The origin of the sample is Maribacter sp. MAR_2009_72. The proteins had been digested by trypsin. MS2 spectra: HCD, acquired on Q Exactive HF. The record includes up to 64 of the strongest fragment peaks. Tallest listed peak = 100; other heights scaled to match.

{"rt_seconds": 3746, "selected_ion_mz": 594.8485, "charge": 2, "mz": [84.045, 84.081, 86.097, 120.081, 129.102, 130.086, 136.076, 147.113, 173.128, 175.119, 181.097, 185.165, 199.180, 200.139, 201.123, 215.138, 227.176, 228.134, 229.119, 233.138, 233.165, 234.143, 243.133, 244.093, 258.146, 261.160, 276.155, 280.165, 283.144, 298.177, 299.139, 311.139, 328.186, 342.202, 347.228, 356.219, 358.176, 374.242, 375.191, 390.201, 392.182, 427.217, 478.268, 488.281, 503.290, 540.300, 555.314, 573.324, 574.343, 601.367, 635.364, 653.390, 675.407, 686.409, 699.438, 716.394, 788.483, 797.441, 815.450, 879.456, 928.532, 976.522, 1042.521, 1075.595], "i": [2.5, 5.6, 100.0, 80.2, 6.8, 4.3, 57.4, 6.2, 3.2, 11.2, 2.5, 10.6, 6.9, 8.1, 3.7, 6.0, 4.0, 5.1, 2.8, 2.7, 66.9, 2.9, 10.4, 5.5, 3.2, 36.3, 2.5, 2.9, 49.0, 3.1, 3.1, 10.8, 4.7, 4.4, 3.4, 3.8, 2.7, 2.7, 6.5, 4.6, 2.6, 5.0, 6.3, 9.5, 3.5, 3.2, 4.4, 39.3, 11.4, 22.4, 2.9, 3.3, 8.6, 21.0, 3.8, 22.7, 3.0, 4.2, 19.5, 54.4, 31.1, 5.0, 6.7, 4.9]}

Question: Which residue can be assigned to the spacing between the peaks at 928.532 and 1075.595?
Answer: The residue matching the gap of 147.063 is phenylalanine (F), residue mass 147.068.

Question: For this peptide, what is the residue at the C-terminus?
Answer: K (lysine).

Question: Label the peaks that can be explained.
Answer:
86.097 → immonium L/I
120.081 → immonium F
233.165 → a2
573.324 → y5
261.160 → b2
928.532 → y8
686.409 → y6
815.450 → y7
243.133 → internal LE
129.102 → y1-H2O
147.113 → y1
215.138 → internal LE-CO
84.081 → immonium K-NH3
427.217 → internal PTVE
1075.595 → y9
390.201 → internal FLE
555.314 → y5-H2O
130.086 → y1-NH3
797.441 → y7-H2O
356.219 → internal LEL
201.123 → internal TV
503.290 → b4
258.146 → y2-H2O
173.128 → internal TV-CO
298.177 → internal PTV
280.165 → internal PTV-H2O
229.119 → internal VE
374.242 → b3
276.155 → y2
84.045 → immonium E-H2O

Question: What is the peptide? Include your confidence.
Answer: IFLELPTVEK
Confidence: high
Likely also present: FYYDLLAER, 2+, precursor 595.30. Ions: y1 175.119, b2 311.139, y4 488.281, y5 601.367, y6 716.394, y7 879.456, y8 1042.521